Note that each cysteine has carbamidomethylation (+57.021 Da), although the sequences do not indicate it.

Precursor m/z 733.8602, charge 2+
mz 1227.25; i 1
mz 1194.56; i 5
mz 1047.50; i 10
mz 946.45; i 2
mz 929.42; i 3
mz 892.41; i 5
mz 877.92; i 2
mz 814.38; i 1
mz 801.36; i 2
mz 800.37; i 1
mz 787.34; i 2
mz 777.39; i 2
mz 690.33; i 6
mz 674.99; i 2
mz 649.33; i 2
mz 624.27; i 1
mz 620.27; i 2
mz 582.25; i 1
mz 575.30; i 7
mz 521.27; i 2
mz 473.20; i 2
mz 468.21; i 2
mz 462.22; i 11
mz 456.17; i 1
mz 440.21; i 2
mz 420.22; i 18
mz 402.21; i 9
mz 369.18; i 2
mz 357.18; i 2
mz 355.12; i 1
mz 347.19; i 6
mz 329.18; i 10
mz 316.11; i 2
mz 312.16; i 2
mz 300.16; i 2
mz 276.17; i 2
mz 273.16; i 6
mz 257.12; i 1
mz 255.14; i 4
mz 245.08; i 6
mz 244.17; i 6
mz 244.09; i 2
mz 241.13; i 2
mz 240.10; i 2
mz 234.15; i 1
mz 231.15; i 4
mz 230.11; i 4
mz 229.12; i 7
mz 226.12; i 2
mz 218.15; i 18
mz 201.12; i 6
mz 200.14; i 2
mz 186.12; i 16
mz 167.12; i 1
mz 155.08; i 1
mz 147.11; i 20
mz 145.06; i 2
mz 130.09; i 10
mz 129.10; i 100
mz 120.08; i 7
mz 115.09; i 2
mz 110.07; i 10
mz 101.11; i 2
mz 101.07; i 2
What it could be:
1. SGKFTQQDIDEAK, high
Mods: none; Precursor mass error: +0.7 ppm; Explained intensity: 84%; Cleavages seen: 11 of 12; Source protein: Presequence protease, mitochondrial (Pitrm1, Q8K411); Observed mass: 1465.706 Da; Residues the ladder does not order: S1-G2
What each peak is:
101.07	imm(Q)
101.11	imm(K)
120.08	imm(F)
129.10	y1-H2O
130.09	y1-NH3
145.06	b2
147.11	y1
186.12	internal GK
200.14	y2-H2O
201.12	y2-NH3
218.15	y2
229.12	internal DI
230.11	internal TQ
244.09	internal QD
245.08	internal DE
255.14	b3-H2O
257.12	internal QQ
273.16	b3
276.17	internal KF
316.11	internal DEA
329.18	y3-H2O
347.19	y3
357.18	internal QDI
402.21	b4-H2O
420.22	b4
462.22	y4
473.20	internal TQQD
521.27	b5
575.30	y5
649.33	b6
690.33	y6
777.39	b7
801.36	y7-NH3
892.41	b8
929.42	y8-NH3
946.45	y8
1047.50	y9
1194.56	y10

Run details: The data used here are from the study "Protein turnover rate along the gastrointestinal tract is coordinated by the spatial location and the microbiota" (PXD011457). Biological source: Mus musculus. The sample: fraction: SAX fraction pH 11. The protease used was trypsin. The method of fragmentation was HCD.